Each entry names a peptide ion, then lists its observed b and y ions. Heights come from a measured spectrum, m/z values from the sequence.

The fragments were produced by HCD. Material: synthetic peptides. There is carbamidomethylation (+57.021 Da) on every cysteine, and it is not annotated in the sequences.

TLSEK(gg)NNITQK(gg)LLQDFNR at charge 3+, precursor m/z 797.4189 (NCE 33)
* 175.119, 110 (y1)
* 215.139, 360 (b2)
* 289.162, 80 (y2)
* 302.171, 50 (b3)
* 436.230, 360 (y3)
* 551.257, 410 (y4)
* 574.315, 90 (y8 2+)
* 673.352, 50 (b5)
* 679.316, 730 (y5)
* 688.868, 50 (y10 2+)
* 743.386, 40 (b11 2+)
* 787.394, 50 (b6)
* 792.400, 1000 (y6)
* 901.437, 120 (b7)
* 905.484, 720 (y7)
* 980.522, 110 (y14 2+)
* 1014.521, 80 (b8)
* 1088.559, 220 (y16 2+)
* 1147.622, 370 (y8)
* 1275.680, 170 (y9)
* 1376.728, 360 (y10)
* 1489.812, 60 (y11)
* 1603.855, 40 (y12)

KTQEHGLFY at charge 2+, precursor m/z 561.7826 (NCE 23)
* 182.081, 83 (y1)
* 329.150, 389 (y2)
* 341.169, 28 (b6 2+)
* 397.711, 278 (b7 2+)
* 471.246, 1000 (b8 2+)
* 487.251, 28 (b4)
* 624.310, 111 (b5)
* 636.314, 56 (y5)
* 681.331, 56 (b6)
* 794.416, 361 (b7)
* 893.415, 28 (y7)
* 941.484, 83 (b8)
* 994.463, 111 (y8)

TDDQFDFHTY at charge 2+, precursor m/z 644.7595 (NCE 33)
* 182.081, 1000 (y1)
* 217.082, 610 (b2)
* 332.109, 290 (b3)
* 420.188, 320 (y3)
* 567.256, 250 (y4)
* 682.283, 250 (y5)
* 829.352, 340 (y6)
* 1072.437, 270 (y8)
* 1187.464, 110 (y9)

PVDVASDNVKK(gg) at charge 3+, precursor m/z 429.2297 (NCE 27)
* 131.081, 20 (y1 2+)
* 197.128, 690 (b2)
* 261.156, 170 (y1)
* 312.155, 970 (b3)
* 389.251, 380 (y2)
* 402.714, 40 (y6 2+)
* 411.224, 1000 (b4)
* 438.233, 70 (y7 2+)
* 482.261, 640 (b5)
* 488.319, 210 (y3)
* 569.293, 160 (b6)
* 602.362, 150 (y4)
* 684.320, 330 (b7)
* 717.389, 180 (y5)
* 798.363, 170 (b8)
* 804.421, 390 (y6)
* 875.458, 410 (y7)
* 897.431, 80 (b9)
* 1025.526, 20 (b10)

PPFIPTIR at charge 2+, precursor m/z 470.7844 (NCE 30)
* 175.119, 120 (y1)
* 195.113, 50 (b2)
* 243.655, 40 (y4 2+)
* 288.203, 10 (y2)
* 342.181, 120 (b3)
* 389.251, 20 (y3)
* 422.258, 940 (y7 2+)
* 455.265, 120 (b4)
* 486.303, 1000 (y4)
* 599.388, 380 (y5)
* 653.366, 20 (b6)
* 746.456, 530 (y6)
* 766.450, 20 (b7)
* 843.509, 990 (y7)

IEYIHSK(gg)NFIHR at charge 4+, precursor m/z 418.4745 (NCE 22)
* 175.119, 70 (y1)
* 213.135, 20 (y3 2+)
* 243.134, 210 (b2)
* 286.669, 30 (y4 2+)
* 312.178, 250 (y2)
* 328.674, 20 (b5 2+)
* 372.190, 10 (b6 2+)
* 384.872, 80 (y8 3+)
* 422.567, 90 (y9 3+)
* 425.262, 130 (y3)
* 464.759, 20 (y6 2+)
* 476.921, 1000 (y10 3+)
* 508.275, 270 (y7 2+)
* 519.936, 710 (y11 3+)
* 572.330, 70 (y4)
* 576.805, 350 (y8 2+)
* 623.814, 30 (b9 2+)
* 633.347, 140 (y9 2+)
* 686.373, 60 (y5)
* 714.878, 30 (y10 2+)

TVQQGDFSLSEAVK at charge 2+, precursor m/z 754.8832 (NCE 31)
* 147.113, 235 (y1)
* 201.123, 439 (b2)
* 246.181, 133 (y2)
* 317.218, 306 (y3)
* 329.182, 235 (b3)
* 440.742, 20 (y8 2+)
* 446.261, 143 (y4)
* 457.241, 41 (b4)
* 533.293, 398 (y5)
* 590.796, 20 (y11 2+)
* 646.377, 214 (y6)
* 654.825, 51 (y12 2+)
* 733.409, 521 (y7)
* 776.357, 31 (b7)
* 880.477, 439 (y8)
* 995.504, 184 (y9)
* 1052.526, 1000 (y10)
* 1180.584, 439 (y11)
* 1308.643, 184 (y12)

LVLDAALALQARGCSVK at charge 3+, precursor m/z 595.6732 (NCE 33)
* 147.113, 110 (y1)
* 213.160, 450 (b2)
* 246.181, 30 (y2)
* 326.244, 20 (b3)
* 333.213, 30 (y3)
* 509.777, 70 (y9 2+)
* 545.295, 160 (y10 2+)
* 550.265, 40 (y5)
* 601.837, 270 (y11 2+)
* 637.356, 230 (y12 2+)
* 672.874, 400 (y13 2+)
* 706.366, 40 (y6)
* 730.388, 510 (y14 2+)
* 777.404, 110 (y7)
* 786.930, 1000 (y15 2+)
* 836.464, 90 (y16 2+)
* 905.462, 170 (y8)
* 1018.546, 230 (y9)
* 1089.583, 300 (y10)
* 1202.667, 110 (y11)
* 1273.704, 40 (y12)

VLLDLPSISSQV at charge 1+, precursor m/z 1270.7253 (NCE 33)
* 213.160, 440 (b2)
* 246.145, 90 (y2)
* 326.244, 120 (b3)
* 333.177, 70 (y3)
* 420.209, 90 (y4)
* 441.271, 1000 (b4)
* 533.293, 60 (y5)
* 554.355, 280 (b5)
* 620.325, 20 (y6)
* 651.408, 40 (b6)
* 717.378, 850 (y7)
* 738.440, 200 (b7)
* 830.462, 100 (y8)
* 851.524, 50 (b8)
* 938.556, 30 (b9)

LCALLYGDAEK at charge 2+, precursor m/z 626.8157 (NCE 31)
* 147.113, 150 (y1)
* 274.122, 610 (b2)
* 276.155, 60 (y2)
* 345.159, 810 (b3)
* 347.193, 170 (y3)
* 458.243, 200 (b4)
* 462.219, 80 (y4)
* 519.241, 390 (y5)
* 570.274, 50 (y10 2+)
* 571.327, 20 (b5)
* 682.304, 740 (y6)
* 795.388, 760 (y7)
* 908.472, 520 (y8)
* 979.509, 1000 (y9)
* 1139.540, 200 (y10)

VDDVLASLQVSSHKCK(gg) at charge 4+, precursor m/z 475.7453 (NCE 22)
* 131.081, 30 (y1 2+)
* 215.103, 180 (b2)
* 258.462, 20 (y5 3+)
* 261.156, 190 (y1)
* 330.130, 230 (b3)
* 343.674, 20 (y4 2+)
* 363.182, 50 (y8 3+)
* 387.190, 60 (y5 2+)
* 400.877, 120 (y9 3+)
* 429.198, 240 (b4)
* 429.887, 120 (y10 3+)
* 430.706, 150 (y6 2+)
* 453.566, 100 (y11 3+)
* 480.240, 510 (y7 2+)
* 491.261, 60 (y12 3+)
* 524.284, 30 (y13 3+)
* 542.282, 270 (b5)
* 544.269, 1000 (y8 2+)
* 600.811, 380 (y9 2+)
* 613.319, 150 (b6)
* 644.327, 840 (y10 2+)
* 679.846, 720 (y11 2+)
* 700.351, 110 (b7)
* 736.388, 450 (y12 2+)
* 773.372, 30 (y5)
* 860.404, 60 (y6)

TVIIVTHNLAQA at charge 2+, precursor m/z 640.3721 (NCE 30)
* 201.123, 131 (b2)
* 218.114, 853 (y2)
* 289.151, 229 (y3)
* 314.207, 361 (b3)
* 402.235, 16 (y4)
* 427.230, 33 (y8 2+)
* 427.292, 246 (b4)
* 439.758, 262 (b8 2+)
* 496.300, 213 (b9 2+)
* 516.278, 49 (y5)
* 526.360, 82 (b5)
* 531.819, 82 (b10 2+)
* 595.848, 33 (b11 2+)
* 627.408, 33 (b6)
* 653.337, 180 (y6)
* 754.384, 262 (y7)
* 853.453, 410 (y8)
* 878.509, 705 (b8)
* 966.537, 443 (y9)
* 991.594, 721 (b9)
* 1062.631, 1000 (b10)

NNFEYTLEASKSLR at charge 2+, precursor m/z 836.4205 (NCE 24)
* 175.119, 200 (y1)
* 229.093, 970 (b2)
* 288.203, 80 (y2)
* 375.235, 420 (y3)
* 376.162, 770 (b3)
* 503.330, 150 (y4)
* 505.204, 680 (b4)
* 584.322, 140 (y10 2+)
* 590.362, 340 (y5)
* 648.843, 100 (y11 2+)
* 661.399, 510 (y6)
* 668.267, 230 (b5)
* 722.378, 720 (y12 2+)
* 769.315, 120 (b6)
* 779.399, 240 (y13 2+)
* 790.442, 790 (y7)
* 882.399, 90 (b7)
* 903.526, 620 (y8)
* 1004.573, 1000 (y9)
* 1011.442, 90 (b8)
* 1082.479, 20 (b9)
* 1167.637, 940 (y10)
* 1296.679, 580 (y11)
* 1443.748, 150 (y12)
* 1497.722, 30 (b13)